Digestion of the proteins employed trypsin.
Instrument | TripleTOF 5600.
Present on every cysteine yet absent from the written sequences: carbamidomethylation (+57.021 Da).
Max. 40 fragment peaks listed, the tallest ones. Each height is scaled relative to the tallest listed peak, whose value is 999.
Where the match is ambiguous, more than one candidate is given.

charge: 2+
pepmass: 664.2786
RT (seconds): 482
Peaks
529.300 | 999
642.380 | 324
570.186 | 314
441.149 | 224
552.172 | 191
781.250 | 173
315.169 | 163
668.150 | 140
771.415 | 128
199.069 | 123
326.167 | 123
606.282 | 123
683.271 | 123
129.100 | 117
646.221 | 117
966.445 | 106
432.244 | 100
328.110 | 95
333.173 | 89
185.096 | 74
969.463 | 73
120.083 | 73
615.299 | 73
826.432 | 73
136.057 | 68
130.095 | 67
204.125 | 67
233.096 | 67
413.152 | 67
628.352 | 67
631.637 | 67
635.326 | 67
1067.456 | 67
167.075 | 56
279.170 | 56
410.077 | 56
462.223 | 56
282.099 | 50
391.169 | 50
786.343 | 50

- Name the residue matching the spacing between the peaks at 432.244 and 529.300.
  gap=97.056; residue=proline (P); residue mass=97.053

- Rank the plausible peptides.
  EMS[Phospho]EELPVEGK
Estimated confidence: 0.99

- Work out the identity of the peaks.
  129.100 y1-H2O; 233.096 a2; 315.169 y3-H2O; 326.167 internal-PVE; 333.173 y3; 410.077 b3-H2O; 432.244 y4; 529.300 y5; 615.299 p-H3PO4 2+; 642.380 y6; 668.150 b5-H2O; 771.415 y7; 781.250 b6-H2O; 1067.456 y9

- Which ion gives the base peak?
  Identity of m/z 529.300: y5 - the last 5 residues (PVEGK), charge 1+.

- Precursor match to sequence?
  The computed m/z is 664.2780; the error is therefore +0.9 ppm.

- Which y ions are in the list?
  y3, y4, y5, y6, y7 and y9.

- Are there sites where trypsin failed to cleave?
  No.